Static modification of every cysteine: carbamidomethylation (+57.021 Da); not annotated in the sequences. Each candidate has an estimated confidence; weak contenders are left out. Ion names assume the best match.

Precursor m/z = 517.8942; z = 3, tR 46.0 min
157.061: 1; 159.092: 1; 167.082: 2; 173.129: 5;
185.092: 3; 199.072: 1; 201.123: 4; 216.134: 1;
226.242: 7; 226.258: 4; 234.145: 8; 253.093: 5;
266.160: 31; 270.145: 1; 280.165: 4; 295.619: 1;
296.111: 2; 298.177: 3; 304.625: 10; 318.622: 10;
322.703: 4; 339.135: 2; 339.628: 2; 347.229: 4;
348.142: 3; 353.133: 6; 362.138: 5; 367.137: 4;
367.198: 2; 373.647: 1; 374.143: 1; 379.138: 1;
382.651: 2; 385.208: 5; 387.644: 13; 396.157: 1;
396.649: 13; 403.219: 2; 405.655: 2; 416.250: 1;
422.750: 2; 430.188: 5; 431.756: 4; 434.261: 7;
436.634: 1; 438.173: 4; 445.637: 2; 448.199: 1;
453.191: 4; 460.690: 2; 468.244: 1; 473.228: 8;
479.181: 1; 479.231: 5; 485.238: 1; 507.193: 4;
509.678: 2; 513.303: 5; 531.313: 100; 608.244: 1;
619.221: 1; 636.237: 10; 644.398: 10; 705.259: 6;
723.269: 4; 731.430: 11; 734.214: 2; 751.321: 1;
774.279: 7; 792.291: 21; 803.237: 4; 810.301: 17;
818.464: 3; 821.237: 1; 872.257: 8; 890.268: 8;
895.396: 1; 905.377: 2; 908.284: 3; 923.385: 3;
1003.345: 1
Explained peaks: {"531.313": "y5", "266.160": "y5^2", "810.301": "b8-H3PO4", "731.430": "y7", "318.622": "b6-H3PO4^2", "636.237": "b6-H3PO4", "644.398": "y6", "234.145": "y2", "890.268": "b8-H2O", "434.261": "y4", "385.208": "int. SSLP", "513.303": "y5-H2O", "362.138": "b7-H3PO4^2", "173.129": "int. SL-CO", "253.093": "b2", "347.229": "y3", "367.137": "b3", "507.193": "b5-H3PO4", "803.237": "b7-H2O", "438.173": "b4", "723.269": "b7-H3PO4", "280.165": "int. SLP-H2O", "322.703": "y6^2", "201.123": "int. SL", "185.092": "int. PS", "298.177": "int. SLP", "923.385": "b9-H3PO4", "818.464": "y8", "908.284": "b8", "405.655": "b8-H3PO4^2", "734.214": "b6", "167.082": "int. PS-H2O", "445.637": "b8-H2O^2", "485.238": "precursor-H3PO4^3", "416.250": "y4-H2O", "216.134": "y2-H2O", "1003.345": "b9-H2O"}
Potential peptides:
1. DHNAS[Phospho]ESSLPSLSK (prob. 99%)
Molecular formula: C60H99N18O28P; Monoisotopic mass: 1550.6614 Da; Error: -0.4 ppm; Explained intensity: 65%; Bonds covered: 10 of 13; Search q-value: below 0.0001

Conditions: This sample is of Arabidopsis thaliana origin. Sample details: strain: Col-0; genotype: wild type; material: root; treatment: abscisic acid (ABA); dose: 50 µM; time: 0 min; extract: phosphopeptide enrichment (HAMMOC). Cleavage enzyme: trypsin. Instrument = Q Exactive; fragmentation = HCD.